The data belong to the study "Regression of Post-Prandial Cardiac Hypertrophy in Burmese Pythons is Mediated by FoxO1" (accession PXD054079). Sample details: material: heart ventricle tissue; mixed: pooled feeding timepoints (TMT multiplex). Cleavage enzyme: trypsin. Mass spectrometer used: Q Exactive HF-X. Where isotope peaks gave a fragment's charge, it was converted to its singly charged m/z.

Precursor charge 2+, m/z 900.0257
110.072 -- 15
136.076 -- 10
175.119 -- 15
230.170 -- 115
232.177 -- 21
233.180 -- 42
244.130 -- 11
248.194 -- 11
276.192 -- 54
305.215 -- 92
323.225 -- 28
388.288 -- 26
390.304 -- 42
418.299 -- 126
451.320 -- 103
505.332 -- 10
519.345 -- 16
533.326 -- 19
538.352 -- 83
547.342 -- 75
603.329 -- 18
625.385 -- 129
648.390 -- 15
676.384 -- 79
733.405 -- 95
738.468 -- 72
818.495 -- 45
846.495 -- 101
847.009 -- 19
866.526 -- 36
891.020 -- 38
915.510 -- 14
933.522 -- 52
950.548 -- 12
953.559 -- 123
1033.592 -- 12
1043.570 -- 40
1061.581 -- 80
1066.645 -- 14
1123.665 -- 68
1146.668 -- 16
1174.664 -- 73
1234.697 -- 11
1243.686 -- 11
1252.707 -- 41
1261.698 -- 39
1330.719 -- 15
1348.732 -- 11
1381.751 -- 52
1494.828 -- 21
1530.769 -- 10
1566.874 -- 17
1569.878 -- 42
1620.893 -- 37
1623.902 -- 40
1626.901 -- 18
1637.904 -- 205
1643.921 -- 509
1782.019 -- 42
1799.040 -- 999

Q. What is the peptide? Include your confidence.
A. (tmtpro)-LEEGISQLSSK(tmtpro) - near certain, 99%

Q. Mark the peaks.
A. 451.320 y1, 538.352 y2, 625.385 y3, 738.468 y4, 866.526 y5, 953.559 y6, 1066.645 y7, 1123.665 y8, 1252.707 y9, 1381.751 y10, 418.299 b1, 547.342 b2, 676.384 b3, 733.405 b4, 846.495 b5, 933.522 b6, 1061.581 b7, 1174.664 b8, 1261.698 b9, 1348.732 b10, 1234.697 y9-18, 915.510 b6-18, 1043.570 b7-18, 1243.686 b9-18, 1330.719 b10-18, 390.304 a1, 519.345 a2, 648.390 a3, 818.495 a5, 1033.592 a7, 1146.668 a8, 891.020 prec-18(2+), 1799.040 prec, 305.215 whole tag

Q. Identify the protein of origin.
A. FERM and PDZ domain-containing protein 1 isoform X1 (FRMPD1, A0A9F2KTQ6), residues 1077 to 1087.

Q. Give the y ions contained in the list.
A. y1, y2, y3, y4, y5, y6, y7, y8, y9 and y10.